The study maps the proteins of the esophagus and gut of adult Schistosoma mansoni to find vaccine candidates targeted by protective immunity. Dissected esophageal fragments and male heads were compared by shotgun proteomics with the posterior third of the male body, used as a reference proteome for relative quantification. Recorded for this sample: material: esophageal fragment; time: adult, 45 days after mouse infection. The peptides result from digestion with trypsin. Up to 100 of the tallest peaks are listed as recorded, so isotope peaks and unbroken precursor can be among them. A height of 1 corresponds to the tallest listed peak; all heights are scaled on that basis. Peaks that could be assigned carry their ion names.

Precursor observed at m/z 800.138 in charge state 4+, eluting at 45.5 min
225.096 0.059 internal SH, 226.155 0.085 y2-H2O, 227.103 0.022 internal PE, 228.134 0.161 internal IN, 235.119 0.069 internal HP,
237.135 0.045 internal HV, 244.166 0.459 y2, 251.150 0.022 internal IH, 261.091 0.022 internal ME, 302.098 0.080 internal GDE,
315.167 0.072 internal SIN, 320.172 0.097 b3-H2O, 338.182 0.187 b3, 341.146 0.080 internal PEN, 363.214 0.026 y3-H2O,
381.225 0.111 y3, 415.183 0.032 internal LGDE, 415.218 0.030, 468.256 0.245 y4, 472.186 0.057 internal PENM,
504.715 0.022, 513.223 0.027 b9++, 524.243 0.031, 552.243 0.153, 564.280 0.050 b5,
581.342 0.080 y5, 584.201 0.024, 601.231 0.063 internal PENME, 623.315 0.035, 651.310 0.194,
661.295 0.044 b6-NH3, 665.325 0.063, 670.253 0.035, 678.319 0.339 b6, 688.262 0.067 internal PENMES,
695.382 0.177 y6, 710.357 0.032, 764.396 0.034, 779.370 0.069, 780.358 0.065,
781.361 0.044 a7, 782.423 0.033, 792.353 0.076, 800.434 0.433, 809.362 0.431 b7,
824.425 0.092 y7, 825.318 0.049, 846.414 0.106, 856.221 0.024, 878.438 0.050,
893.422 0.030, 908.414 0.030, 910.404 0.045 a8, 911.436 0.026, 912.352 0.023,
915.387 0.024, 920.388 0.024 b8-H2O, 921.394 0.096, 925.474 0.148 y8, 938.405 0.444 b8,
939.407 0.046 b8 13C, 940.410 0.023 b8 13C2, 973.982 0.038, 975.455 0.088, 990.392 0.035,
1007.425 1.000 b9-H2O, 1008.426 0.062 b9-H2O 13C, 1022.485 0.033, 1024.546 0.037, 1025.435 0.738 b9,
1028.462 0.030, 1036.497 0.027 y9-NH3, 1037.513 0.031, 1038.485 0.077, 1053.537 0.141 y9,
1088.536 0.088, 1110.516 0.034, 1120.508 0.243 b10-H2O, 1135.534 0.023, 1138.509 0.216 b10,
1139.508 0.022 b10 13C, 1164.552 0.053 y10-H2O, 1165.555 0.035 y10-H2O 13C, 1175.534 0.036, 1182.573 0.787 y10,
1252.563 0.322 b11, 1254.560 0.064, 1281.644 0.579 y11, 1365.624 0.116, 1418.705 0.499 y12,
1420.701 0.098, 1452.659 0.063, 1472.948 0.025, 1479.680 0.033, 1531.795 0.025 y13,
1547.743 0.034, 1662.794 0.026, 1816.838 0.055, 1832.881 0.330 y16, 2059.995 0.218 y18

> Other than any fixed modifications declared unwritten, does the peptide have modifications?
No, none to report.

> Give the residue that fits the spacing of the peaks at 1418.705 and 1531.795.
For a gap of 113.090, the match is leucine or isoleucine (L/I), with residue mass 113.084.

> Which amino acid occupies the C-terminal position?
Lysine, K.

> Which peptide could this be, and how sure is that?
{"ISHPENMESINLGDEIHVEQTENISHPK": "secure"}

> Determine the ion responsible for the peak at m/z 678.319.
Ion: b6. m/z: 678.319. Corresponds to the first 6 residues (ISHPEN), charge 1+.

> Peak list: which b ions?
b3, b5, b6, b7, b8, b9, b10 and b11.